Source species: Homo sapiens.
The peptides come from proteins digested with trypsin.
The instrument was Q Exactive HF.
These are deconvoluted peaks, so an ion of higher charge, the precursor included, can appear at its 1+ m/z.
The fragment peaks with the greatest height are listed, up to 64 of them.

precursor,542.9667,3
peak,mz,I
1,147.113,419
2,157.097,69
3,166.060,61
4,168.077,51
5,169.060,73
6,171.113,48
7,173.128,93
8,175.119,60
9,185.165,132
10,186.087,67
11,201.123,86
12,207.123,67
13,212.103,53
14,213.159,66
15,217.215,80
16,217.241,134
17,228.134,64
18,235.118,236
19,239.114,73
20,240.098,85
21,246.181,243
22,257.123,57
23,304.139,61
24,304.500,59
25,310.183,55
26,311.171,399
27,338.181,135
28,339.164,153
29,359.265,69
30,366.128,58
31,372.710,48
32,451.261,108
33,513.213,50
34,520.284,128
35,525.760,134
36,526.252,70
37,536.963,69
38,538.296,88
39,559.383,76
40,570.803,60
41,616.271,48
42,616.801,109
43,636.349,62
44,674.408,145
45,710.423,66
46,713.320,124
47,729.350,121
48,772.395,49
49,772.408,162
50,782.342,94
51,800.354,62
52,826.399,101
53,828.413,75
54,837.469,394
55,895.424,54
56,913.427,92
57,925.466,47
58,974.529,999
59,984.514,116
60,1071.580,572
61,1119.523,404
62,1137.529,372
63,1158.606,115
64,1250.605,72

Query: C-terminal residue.
K, lysine.

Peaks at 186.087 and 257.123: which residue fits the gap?
Observed difference: 71.036. Matching residue: alanine (A). Residue mass: 71.037.

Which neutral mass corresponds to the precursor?
1625.878 Da; that is (m/z − 1.00728) times 3.

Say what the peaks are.
147.113 is y1, 246.181 is y2, 359.265 is y3, 559.383 is y5, 674.408 is y6, 837.469 is y7, 974.529 is y8, 1071.580 is y9, 1158.606 is y10, 636.349 is y11++, 186.087 is b2, 257.123 is b3, 570.803 is y10-H2O++, 168.077 is b2-H2O, 169.060 is b2-NH3, 239.114 is b3-H2O, 240.098 is b3-NH3, 338.181 is b4-H2O, 339.164 is b4-NH3, 451.261 is b5-H2O, 538.296 is b6-H2O, 772.408 is b8-H2O, 1137.529 is b11-H2O, 1250.605 is b12-H2O, 536.963 is prec-H2O+++, 171.113 is int. AV, 173.128 is int. IS-CO, 185.165 is int. VI-CO, 201.123 is int. IS, 207.123 is int. PH-CO, 213.159 is int. VI, 228.134 is int. GAV, 235.118 is int. PH, 366.128 is int. YDS, 713.320 is int. PHYDSL

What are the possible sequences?
1. QGAVISPHYDSLLVK (confidence 0.99)